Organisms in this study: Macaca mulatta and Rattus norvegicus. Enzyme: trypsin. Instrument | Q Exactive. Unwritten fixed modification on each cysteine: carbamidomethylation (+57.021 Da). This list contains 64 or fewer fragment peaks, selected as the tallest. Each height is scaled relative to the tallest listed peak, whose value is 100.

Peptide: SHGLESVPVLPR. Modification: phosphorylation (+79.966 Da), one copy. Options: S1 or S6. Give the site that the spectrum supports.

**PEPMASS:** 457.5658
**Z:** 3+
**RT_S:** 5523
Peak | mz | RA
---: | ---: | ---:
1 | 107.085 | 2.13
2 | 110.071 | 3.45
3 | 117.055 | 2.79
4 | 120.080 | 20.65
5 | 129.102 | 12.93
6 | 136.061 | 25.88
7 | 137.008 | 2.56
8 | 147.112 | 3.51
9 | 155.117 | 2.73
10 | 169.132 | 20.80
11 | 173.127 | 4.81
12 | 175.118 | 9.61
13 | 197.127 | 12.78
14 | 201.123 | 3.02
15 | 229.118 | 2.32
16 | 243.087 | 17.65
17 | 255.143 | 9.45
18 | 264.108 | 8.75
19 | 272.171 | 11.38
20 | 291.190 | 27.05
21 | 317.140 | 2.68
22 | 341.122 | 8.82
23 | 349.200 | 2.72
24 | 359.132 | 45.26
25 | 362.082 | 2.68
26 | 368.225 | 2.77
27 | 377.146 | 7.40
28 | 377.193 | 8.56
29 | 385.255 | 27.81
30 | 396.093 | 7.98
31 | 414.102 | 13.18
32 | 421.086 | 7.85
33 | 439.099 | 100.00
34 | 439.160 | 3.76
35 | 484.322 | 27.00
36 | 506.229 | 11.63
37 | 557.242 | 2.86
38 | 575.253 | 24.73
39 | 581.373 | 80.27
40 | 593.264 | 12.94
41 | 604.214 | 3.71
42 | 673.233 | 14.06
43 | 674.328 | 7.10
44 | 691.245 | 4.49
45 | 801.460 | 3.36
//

The fragment evidence, b3 at 362.082 and b5 at 604.214, agrees with S1 but not with S6. So it is S1: S[+79.9663]HGLESVPVLPR.

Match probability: 99%
Ions assigned: imm H at 110.071; VP-28 internal at 169.132; y1 at 175.118; VP internal at 197.127; y2-17 at 255.143; b3-98 at 264.108; y2 at 272.171; y5^2 at 291.190; b3 at 362.082; y3-17 at 368.225; b4-98 at 377.193; y3 at 385.255; y4 at 484.322; b5-98 at 506.229; y5 at 581.373; b6-98 at 593.264; b5 at 604.214; b6-18 at 673.233; b6 at 691.245